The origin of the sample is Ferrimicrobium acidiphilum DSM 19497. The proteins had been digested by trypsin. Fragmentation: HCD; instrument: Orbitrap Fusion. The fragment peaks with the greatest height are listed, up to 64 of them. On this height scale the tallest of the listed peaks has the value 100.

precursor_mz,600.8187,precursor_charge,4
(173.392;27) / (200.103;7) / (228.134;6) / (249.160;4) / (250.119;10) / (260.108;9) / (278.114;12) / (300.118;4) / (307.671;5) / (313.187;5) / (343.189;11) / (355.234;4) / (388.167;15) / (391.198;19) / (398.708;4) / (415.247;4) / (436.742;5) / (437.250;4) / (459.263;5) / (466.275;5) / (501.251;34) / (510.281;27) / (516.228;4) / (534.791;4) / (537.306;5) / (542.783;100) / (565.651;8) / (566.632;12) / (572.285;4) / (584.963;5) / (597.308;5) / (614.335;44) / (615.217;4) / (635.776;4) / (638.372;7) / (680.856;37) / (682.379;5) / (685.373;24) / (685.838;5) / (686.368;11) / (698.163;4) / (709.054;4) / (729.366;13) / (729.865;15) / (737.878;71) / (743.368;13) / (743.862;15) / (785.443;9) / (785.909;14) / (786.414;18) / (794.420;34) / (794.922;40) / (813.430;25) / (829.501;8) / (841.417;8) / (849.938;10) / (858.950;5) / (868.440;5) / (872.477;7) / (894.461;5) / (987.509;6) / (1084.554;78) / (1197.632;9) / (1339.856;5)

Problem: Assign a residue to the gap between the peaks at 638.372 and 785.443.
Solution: The residue mass of phenylalanine (F) is 147.068, which matches the gap of 147.071.

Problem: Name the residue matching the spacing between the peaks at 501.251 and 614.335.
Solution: Between the peaks lies a gap of 113.084, matching leucine or isoleucine (L/I), for which the residue mass is 113.084.

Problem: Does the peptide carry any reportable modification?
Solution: No.

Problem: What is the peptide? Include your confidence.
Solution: MQQLLAQLNYLPDSFKPTHR [99%]

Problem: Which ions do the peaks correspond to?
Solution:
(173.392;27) [?] / (200.103;7) [int(AQ)] / (228.134;6) [int(LN)] / (249.160;4) [?] / (250.119;10) [int(NY-CO)] / (260.108;9) [b2] / (278.114;12) [int(NY)] / (300.118;4) [int(PDS)] / (307.671;5) [?] / (313.187;5) [int(LAQ)] / (343.189;11) [?] / (355.234;4) [int(QLL)] / (388.167;15) [b3] / (391.198;19) [int(LNY)] / (398.708;4) [?] / (415.247;4) [?] / (436.742;5) [y7 2+] / (437.250;4) [?] / (459.263;5) [?] / (466.275;5) [?] / (501.251;34) [b4] / (510.281;27) [y4] / (516.228;4) [?] / (534.791;4) [?] / (537.306;5) [?] / (542.783;100) [y9 2+] / (565.651;8) [?] / (566.632;12) [?] / (572.285;4) [?] / (584.963;5) [?] / (597.308;5) [b5-NH3] / (614.335;44) [b5] / (615.217;4) [?] / (635.776;4) [?] / (638.372;7) [y5] / (680.856;37) [y11 2+] / (682.379;5) [?] / (685.373;24) [b6] / (685.838;5) [?] / (686.368;11) [?] / (698.163;4) [?] / (709.054;4) [?] / (729.366;13) [y12-NH3 2+] / (729.865;15) [y12-NH3 2+ isotope] / (737.878;71) [y12 2+] / (743.368;13) [?] / (743.862;15) [?] / (785.443;9) [y6] / (785.909;14) [y13-NH3 2+] / (786.414;18) [y13-NH3 2+ isotope] / (794.420;34) [y13 2+] / (794.922;40) [y13 2+ isotope] / (813.430;25) [b7] / (829.501;8) [?] / (841.417;8) [?] / (849.938;10) [y14-NH3 2+] / (858.950;5) [?] / (868.440;5) [?] / (872.477;7) [y7] / (894.461;5) [?] / (987.509;6) [y8] / (1084.554;78) [y9] / (1197.632;9) [y10] / (1339.856;5) [?]